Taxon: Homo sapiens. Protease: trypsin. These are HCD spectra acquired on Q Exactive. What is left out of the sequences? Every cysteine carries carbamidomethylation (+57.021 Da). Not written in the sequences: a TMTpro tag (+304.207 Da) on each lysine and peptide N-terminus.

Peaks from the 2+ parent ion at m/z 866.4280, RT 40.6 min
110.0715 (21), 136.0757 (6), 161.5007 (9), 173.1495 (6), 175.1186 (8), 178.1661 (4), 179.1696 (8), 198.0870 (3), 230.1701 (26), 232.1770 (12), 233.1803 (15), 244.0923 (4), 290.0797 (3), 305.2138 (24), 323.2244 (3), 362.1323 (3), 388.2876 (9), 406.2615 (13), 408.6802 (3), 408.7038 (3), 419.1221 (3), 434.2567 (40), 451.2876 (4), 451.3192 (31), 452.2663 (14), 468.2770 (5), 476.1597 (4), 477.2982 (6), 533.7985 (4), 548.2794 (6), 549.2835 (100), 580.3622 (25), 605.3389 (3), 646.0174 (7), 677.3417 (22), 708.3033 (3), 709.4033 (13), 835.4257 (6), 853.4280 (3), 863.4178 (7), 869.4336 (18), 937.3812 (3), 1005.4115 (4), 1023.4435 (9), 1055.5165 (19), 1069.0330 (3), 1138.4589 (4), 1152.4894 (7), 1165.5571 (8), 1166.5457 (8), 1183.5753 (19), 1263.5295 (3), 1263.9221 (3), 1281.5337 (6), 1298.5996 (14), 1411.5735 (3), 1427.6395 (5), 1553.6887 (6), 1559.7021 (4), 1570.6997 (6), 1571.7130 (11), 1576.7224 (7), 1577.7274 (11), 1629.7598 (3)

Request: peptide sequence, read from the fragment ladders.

The uncharged mass of the precursor at m/z 866.4280 (2+) is 1730.841 Da.

y-ion series, C-terminus onward, starting at 19.018 (water plus a proton):
y1 451.3192: +432.3014 = K(+304.21)
y2 580.3622: +129.0430 = E
y3 709.4033: +129.0411 = E
y4 869.4336: +160.0303 = C(+57.02)
y5 1055.5165: +186.0829 = W
y6 1183.5753: +128.0588 = Q
y7 1298.5996: +115.0243 = perhaps D
Taking the last y ion from MH+ leaves 433.25 = E with the terminal +304.21

For the b series, read from the N-terminus and start from a proton (1.007):
b1 434.2567: +433.2494 = E with the terminal +304.21
b2 549.2835: +115.0268 = perhaps D
b3 677.3417: +128.0582 = Q
b4 863.4178: +186.0761 = W
b5 1023.4435: +160.0257 = C(+57.02)
b6 1152.4894: +129.0459 = E
b7 1281.5337: +129.0443 = E
Interval from the last b ion to the full peptide (MH+ less H2O): 432.30 = K(+304.21)

These singly charged ions give only part of the sequence: E{115.0268}QWCEEK.

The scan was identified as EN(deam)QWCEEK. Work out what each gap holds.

N(deam) weighs 115.027, for the gap of 115.0268.
Calculated mass 1730.843 Da; observed 1730.841 Da.

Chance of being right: 0.99
Marked peaks:
| m/z | ion |
|---|---|
| 451.32 | y1 |
| 580.36 | y2 |
| 709.40 | y3 |
| 869.43 | y4 |
| 1055.52 | y5 |
| 1183.58 | y6 |
| 1298.60 | y7 |
| 434.26 | b1 |
| 549.28 | b2 |
| 677.34 | b3 |
| 863.42 | b4 |
| 1023.44 | b5 |
| 1152.49 | b6 |
| 1281.53 | b7 |
| 1165.56 | y6-H2O |
| 1166.55 | y6-NH3 |
| 1263.53 | b7-H2O |
| 406.26 | a1 |
| 835.43 | a4 |
| 244.09 | N(deam)Q internal |
| 290.08 | CE internal |
| 419.12 | CEE internal |
| 476.16 | WCE internal |
| 305.21 | intact tag |